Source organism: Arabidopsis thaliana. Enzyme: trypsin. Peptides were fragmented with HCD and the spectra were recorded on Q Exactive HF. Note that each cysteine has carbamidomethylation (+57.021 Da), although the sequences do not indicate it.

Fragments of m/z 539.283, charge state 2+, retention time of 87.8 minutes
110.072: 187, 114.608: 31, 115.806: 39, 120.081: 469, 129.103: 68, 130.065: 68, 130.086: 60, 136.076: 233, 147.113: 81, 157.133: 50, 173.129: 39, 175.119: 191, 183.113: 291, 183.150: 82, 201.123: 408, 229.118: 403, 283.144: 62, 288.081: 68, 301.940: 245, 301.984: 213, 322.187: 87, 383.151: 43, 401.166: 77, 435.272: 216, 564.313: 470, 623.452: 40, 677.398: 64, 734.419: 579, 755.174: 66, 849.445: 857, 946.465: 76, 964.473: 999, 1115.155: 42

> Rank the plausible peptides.
IDDGLELFR (confidence 0.99)

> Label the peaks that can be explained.
175.119 (y1) | 322.187 (y2) | 435.272 (y3) | 564.313 (y4) | 677.398 (y5) | 734.419 (y6) | 849.445 (y7) | 964.473 (y8) | 229.118 (b2) | 401.166 (b4) | 946.465 (y8-H2O) | 383.151 (b4-H2O) | 201.123 (a2) | 288.081 (DDG internal) | 120.081 (imm. F)

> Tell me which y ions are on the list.
y1, y2, y3, y4, y5, y6, y7 and y8.

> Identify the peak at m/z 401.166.
m/z 401.166: b4, the first 4 residues (IDDG), charge 1+.